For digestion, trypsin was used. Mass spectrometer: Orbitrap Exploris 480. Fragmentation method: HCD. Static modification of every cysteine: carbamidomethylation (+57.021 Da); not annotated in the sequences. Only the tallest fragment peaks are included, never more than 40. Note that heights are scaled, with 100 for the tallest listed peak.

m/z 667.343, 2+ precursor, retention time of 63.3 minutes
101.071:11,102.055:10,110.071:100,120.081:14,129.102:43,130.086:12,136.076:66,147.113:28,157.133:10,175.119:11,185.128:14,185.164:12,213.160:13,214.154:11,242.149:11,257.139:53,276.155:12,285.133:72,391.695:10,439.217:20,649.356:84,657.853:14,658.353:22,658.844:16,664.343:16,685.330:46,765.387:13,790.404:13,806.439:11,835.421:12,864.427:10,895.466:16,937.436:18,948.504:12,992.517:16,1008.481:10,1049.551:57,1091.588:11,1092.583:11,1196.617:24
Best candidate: HFTIADPLYEK
Reliability: 0.99
Mods: none
Backbone bonds with an ion: 9 of 10
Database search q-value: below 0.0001
Peak annotations:
- 147.113: y(1)
- 276.155: y(2)
- 439.217: y(3)
- 649.356: y(5)
- 835.421: y(7)
- 948.504: y(8)
- 1049.551: y(9)
- 1196.617: y(10)
- 285.133: b(2)
- 685.330: b(6)
- 391.695: b(7)^2
- 895.466: b(8)
- 129.102: y(1)-H2O
- 130.086: y(1)-NH3
- 257.139: a(2)
- 157.133: internal-IA-CO
- 185.128: internal-IA
- 102.055: imm E
- 110.071: imm H
- 120.081: imm F
- 136.076: imm Y